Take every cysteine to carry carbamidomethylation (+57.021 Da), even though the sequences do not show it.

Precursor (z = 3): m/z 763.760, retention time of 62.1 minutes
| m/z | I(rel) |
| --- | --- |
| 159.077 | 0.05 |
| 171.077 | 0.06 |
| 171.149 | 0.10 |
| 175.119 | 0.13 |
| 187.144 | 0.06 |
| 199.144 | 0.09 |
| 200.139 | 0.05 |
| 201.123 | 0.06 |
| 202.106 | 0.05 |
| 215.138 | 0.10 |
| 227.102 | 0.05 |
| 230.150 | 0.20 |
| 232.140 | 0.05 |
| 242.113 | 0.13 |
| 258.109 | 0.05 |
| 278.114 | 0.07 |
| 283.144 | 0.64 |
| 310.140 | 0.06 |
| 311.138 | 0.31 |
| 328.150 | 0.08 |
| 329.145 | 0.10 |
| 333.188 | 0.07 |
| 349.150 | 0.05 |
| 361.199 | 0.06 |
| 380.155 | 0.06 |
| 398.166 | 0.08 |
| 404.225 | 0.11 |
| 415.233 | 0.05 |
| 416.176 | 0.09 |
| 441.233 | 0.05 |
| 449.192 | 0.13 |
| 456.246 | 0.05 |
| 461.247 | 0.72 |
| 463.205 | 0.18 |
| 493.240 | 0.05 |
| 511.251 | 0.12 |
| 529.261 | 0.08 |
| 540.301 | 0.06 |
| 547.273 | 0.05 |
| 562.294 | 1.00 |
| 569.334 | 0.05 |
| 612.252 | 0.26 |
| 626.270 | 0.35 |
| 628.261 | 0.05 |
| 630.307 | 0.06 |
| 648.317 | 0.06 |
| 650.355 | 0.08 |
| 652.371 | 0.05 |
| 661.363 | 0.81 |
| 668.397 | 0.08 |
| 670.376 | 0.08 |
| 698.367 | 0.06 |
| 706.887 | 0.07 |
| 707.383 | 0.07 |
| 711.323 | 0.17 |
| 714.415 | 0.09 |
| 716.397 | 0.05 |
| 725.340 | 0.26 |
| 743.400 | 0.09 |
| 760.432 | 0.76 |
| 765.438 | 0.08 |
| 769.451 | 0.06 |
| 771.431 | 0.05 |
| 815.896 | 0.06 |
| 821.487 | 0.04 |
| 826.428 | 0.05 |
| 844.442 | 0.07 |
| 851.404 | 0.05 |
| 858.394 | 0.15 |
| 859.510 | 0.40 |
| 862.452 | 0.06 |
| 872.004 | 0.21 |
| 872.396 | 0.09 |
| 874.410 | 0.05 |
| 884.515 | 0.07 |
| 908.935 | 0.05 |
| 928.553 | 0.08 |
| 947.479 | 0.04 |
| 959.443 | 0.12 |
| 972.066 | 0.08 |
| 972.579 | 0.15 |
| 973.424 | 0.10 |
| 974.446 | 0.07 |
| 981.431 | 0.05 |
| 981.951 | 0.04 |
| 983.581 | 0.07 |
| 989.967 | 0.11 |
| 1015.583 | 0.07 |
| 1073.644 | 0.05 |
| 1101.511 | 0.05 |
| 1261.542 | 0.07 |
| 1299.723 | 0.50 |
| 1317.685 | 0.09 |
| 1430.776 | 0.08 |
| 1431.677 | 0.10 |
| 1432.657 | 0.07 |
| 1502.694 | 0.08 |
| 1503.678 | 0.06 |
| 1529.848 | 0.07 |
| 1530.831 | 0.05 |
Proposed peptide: ASTSSITLTKPETIVVVTGATGR (99%)
Molecular formula: C98H173N27O35
Calculated monoisotopic mass: 2288.2587 Da
Share of listed intensity explained: 59%
Bond coverage: 19 of 22
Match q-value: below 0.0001
From protein: NAD(P)-binding domain-containing protein (Esi_0120_0054, D7FIH3)
Protein positions: 570-592
Protein's organism: Ectocarpus siliculosus
Stretches of unproven order: A1-S2, L8-T9, P11-E12
Peaks accounted for: 159.077 = b(2) | 171.149 = internal-VV-CO | 175.119 = y(1) | 187.144 = internal-IT-CO | 199.144 = internal-VV | 201.123 = internal-SI | 215.138 = internal-IT | 227.102 = internal-PE | 230.150 = internal-TK | 232.140 = y(2) | 242.113 = b(3)-H2O | 310.140 = internal-PET-H2O | 328.150 = internal-PET | 329.145 = b(4)-H2O | 333.188 = y(3) | 404.225 = y(4) | 416.176 = b(5)-H2O | 441.233 = internal-PETI | 456.246 = internal-TKPE | 461.247 = y(5) | 529.261 = b(6)-H2O | 540.301 = internal-PETIV | 547.273 = b(6) | 562.294 = y(6) | 630.307 = b(7)-H2O | 648.317 = b(7) | 661.363 = y(7) | 706.887 = b(14)-H2O++ | 707.383 = b(14)-NH3++ | 714.415 = y(14)++ | 743.400 = b(8)-H2O | 760.432 = y(8) | 765.438 = b(15)++ | 821.487 = y(16)++ | 844.442 = b(9)-H2O | 859.510 = y(9) | 862.452 = b(9) | 872.004 = y(17)++ | 928.553 = y(18)++ | 972.066 = y(19)++ | 972.579 = y(10) | 1015.583 = y(20)++ | 1073.644 = y(11) | 1299.723 = y(13) | 1317.685 = b(13) | 1430.776 = b(14) | 1529.848 = b(15)

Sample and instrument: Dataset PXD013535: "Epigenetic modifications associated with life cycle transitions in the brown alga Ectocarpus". The analysed material came from Ectocarpus siliculosus. Recorded for this sample: strain: Ec32; material: histones from isolated nuclei; extract: acid-extracted histones, SDS-PAGE gel band, protease digest. The sample was digested using trypsin. Measured on Q Exactive HF-X (HCD).